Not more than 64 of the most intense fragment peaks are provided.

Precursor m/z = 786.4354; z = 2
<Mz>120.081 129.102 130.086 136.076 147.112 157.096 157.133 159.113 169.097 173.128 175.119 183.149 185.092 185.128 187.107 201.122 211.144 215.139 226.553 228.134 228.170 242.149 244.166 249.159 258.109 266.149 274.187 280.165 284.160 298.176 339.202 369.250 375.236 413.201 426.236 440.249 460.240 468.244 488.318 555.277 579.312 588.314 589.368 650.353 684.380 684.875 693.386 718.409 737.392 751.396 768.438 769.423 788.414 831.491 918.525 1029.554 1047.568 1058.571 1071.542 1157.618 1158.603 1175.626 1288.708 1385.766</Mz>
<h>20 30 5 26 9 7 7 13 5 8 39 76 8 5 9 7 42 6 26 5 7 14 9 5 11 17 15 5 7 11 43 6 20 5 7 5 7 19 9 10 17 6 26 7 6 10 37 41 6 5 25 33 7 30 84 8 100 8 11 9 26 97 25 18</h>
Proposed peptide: VSPLQESIETISLR
Match confidence: 99%
Modifications: none | Theoretical neutral mass: 1570.8566 Da | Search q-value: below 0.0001 | From protein: Uncharacterized protein (Ferpe_1377, H9UD60) | Protein's organism: Fervidobacterium pennivorans | Peptide ends: one end was not made by the enzyme
Annotated peaks: 1047.568 y9, 1175.626 y10, 918.525 y8, 183.149 int PL-CO, 339.202 int PLQ, 211.144 int PL, 718.409 y6, 175.119 y1, 693.386 y12(2+), 831.491 y7, 589.368 y5, 1158.603 y10-NH3, 1288.708 y11, 375.236 y3, 468.244 int PLQE, 1385.766 y12, 266.149 b3-H2O, 579.312 y10-H2O(2+), 242.149 int LQ, 159.113 a2, 298.176 int SPL, 258.109 int QE, 555.277 int PLQES, 684.875 y12-NH3(2+), 187.107 b2, 1157.618 y10-H2O, 488.318 y4, 185.092 int SP, 1029.554 y9-H2O, 173.128 int SI-CO, 157.096 int SP-CO, 426.236 int SPLQ, 201.122 int SI, 284.160 b3, 588.314 y10(2+), 215.139 int TI, 684.380 y12-H2O(2+), 280.165 int SPL-H2O, 169.097 b2-H2O

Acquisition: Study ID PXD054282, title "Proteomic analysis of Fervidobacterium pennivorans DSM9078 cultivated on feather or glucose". Material from Fervidobacterium pennivorans DSM 9078 was analysed. Protease used: trypsin. Spectrometer: Orbitrap Exploris 480.